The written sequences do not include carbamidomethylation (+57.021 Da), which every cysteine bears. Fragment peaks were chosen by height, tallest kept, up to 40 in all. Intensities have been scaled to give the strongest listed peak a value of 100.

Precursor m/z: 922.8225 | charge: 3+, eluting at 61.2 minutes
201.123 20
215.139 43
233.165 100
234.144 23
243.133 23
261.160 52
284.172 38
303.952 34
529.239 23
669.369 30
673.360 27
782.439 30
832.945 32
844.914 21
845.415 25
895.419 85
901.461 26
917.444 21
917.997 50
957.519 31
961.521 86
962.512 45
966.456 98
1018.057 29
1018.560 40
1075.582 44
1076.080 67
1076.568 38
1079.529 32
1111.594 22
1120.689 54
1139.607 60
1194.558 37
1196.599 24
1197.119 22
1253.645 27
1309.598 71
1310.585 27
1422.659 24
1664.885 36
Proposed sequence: IFNNGADLSGITEENAPLKLSQAVHK
Confidence in the match: 90%
Modified residues: none
Molecular formula: C121H196N34O40
Precursor error: +3.9 ppm
Matched intensity: 55%
Backbone bonds with an ion: 11 of 25
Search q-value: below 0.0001
Neutral mass: 2765.446 Da
Order not fixed by the main ion series: I1-F2, G5-A6, G10-I11, T12-A16, P17-K19, S21-V24, H25-K26
Identified fragments:
284.17	y2
669.37	y6
782.44	y7
1120.69	y10
1664.89	y15
832.95	y15^2
918.00	y17^2
961.52	y18^2
1018.06	y19^2
1075.58	y20^2
1139.61	y22^2
1253.65	y24^2
261.16	b2
845.42	b8
529.24	b5-NH3
233.17	a2
201.12	internal LS
215.14	internal IT
1018.56	y19^2 isotope
1076.08	y20^2 isotope

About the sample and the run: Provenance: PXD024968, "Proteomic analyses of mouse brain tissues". Origin (species): Mus musculus. Enzymatic digestion was performed using trypsin. The instrument in this experiment was Q Exactive HF; ions were fragmented by HCD.